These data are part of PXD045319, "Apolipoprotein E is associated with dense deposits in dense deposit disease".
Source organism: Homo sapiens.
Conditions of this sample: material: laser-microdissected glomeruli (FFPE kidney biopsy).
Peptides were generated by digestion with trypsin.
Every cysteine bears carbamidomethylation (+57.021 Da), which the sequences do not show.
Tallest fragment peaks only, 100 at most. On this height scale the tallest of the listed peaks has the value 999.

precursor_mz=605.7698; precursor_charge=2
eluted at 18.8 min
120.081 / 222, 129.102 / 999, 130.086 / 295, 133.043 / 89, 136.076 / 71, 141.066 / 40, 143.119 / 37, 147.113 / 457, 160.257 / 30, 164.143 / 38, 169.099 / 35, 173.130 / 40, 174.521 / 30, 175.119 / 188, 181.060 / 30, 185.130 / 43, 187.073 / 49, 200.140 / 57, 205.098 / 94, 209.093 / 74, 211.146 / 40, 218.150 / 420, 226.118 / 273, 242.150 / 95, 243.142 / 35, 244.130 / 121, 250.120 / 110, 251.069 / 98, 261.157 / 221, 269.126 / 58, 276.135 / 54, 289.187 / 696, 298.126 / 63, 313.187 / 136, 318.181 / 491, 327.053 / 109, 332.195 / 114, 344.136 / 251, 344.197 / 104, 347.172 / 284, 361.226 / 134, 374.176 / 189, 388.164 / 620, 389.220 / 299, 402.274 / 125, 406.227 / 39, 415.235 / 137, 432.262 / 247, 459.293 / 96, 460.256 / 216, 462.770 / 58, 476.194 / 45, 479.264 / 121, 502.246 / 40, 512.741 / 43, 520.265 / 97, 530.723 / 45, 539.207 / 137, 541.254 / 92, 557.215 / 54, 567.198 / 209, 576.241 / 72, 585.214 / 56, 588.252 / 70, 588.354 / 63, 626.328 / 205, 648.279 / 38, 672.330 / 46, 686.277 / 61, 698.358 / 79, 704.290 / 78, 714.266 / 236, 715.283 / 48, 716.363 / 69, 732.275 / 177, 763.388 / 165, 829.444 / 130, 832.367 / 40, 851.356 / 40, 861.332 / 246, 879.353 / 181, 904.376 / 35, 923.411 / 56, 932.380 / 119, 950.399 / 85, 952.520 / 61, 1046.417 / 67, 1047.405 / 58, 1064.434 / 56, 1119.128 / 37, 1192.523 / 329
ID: Q(deam)GTCHFFANK
Posterior probability: 99%
Chemical formula: C53H75N15O16S
Calculated mass: 1209.5237 Da
Intensity explained: 39%
Cleavages seen: 9 of 9
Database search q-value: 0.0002
Protein: Collagen alpha-4(IV) chain (COL4A4, P53420)
Residues: 1638-1647
Species: Homo sapiens
Observed mass: 1209.525 Da
Order taken from the database: none
Marked peaks:
m/z 120.081: Imm-F
m/z 129.102: y1-H2O
m/z 130.086: y1-NH3
m/z 133.043: Imm-C(cam)
m/z 147.113: y1
m/z 187.073: b2
m/z 244.130: y2-NH3
m/z 261.157: y2
m/z 332.195: y3
m/z 479.264: y4
m/z 512.741: y8 2+
m/z 541.254: y9 2+
m/z 557.215: a5
m/z 567.198: b5-H2O
m/z 585.214: b5
m/z 626.328: y5
m/z 704.290: a6
m/z 714.266: b6-H2O
m/z 732.275: b6
m/z 763.388: y6
m/z 851.356: a7
m/z 861.332: b7-H2O
m/z 879.353: b7
m/z 923.411: y7
m/z 932.380: b8-H2O
m/z 950.399: b8
m/z 1046.417: b9-H2O
m/z 1047.405: b9-NH3
m/z 1064.434: b9